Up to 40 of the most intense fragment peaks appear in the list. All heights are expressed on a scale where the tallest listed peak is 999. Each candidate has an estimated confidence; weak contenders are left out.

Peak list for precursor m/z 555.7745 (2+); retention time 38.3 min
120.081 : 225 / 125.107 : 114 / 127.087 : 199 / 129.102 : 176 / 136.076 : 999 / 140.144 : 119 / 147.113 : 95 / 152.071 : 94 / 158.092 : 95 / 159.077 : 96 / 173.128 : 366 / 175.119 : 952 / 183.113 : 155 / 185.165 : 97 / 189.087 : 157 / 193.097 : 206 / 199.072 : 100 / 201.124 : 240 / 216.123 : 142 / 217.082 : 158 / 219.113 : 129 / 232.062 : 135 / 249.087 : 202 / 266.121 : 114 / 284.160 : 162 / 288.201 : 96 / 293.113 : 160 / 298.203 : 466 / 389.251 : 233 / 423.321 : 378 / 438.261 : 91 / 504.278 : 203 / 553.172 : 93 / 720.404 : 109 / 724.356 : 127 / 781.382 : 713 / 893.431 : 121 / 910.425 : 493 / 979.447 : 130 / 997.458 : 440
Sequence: LSEGGYDTIR
Estimated probability: 0.99
Other candidates: none found
Modifications: none | Monoisotopic mass: 1109.5353 Da | Matched intensity: 60% | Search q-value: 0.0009 | Organism: Salpingoeca rosetta
Fragment assignments:
Imm-Y 136.08
y1-NH3 158.09
a2 173.13
y1 175.12
b2-H2O 183.11
internal SE-CO 189.09
internal SE-H2O 199.07
b2 201.12
internal SE 217.08
y2 288.20
y3 389.25
y4 504.28
y6 724.36
y7 781.38
y8 910.43
y9-H2O 979.45
y9 997.46

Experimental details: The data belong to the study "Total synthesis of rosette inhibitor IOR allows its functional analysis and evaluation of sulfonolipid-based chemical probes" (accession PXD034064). The protease here was trypsin.